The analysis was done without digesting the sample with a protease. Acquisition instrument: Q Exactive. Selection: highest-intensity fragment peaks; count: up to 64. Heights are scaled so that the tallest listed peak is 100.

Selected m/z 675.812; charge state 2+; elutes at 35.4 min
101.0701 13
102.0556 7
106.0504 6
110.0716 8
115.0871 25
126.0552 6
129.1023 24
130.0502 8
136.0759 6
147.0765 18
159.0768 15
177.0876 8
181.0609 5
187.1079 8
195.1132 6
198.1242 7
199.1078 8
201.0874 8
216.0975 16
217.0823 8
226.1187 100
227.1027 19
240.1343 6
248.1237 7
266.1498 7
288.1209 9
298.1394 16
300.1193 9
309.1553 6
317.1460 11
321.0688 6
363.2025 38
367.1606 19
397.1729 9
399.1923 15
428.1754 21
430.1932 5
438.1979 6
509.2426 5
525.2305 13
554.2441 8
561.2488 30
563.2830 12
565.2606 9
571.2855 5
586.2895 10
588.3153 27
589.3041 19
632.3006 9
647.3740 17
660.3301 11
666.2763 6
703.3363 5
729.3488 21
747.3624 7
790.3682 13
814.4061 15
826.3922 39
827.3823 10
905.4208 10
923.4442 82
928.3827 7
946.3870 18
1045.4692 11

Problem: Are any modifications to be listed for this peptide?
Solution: No.

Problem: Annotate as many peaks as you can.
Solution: {"y1+ +S": 106.0504, "y2+ +A": 177.0876, "y6+": 561.2488, "y7+ +A": 632.3006, "y8+ +P": 729.3488, "y9+ +P": 826.3922, "y10+ +P": 923.4442, "b3+ +SDP": 300.1193, "b4+ +Q": 428.1754, "b5+ +P": 525.2305, "b8+ +PPA": 790.3682, "y2-H2O+": 159.0768, "y4-H2O+": 317.1460, "y10-H2O+": 905.4208, "int(PPA)": 266.1498, "int(EAS)": 288.1209, "int(APE)": 298.1394, "int(PPPA)": 363.2025, "int(DPQP)": 438.1979, "int(PPAPEA)": 563.2830, "int(PQPPPA)": 588.3153, "immonium Q": 101.0701, "immonium E": 102.0556}

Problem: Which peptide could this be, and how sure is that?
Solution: SDPQPPPAPEASAS
P(correct): 99%
Alternatives: none

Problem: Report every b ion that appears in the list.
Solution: b3, b4, b5 and b8.

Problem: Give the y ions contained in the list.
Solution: y1, y2, y6, y7, y8, y9 and y10.

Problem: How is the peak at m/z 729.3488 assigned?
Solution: mz=729.3488; ion=y8+; description=the last 8 residues (PAPEASAS), charge 1+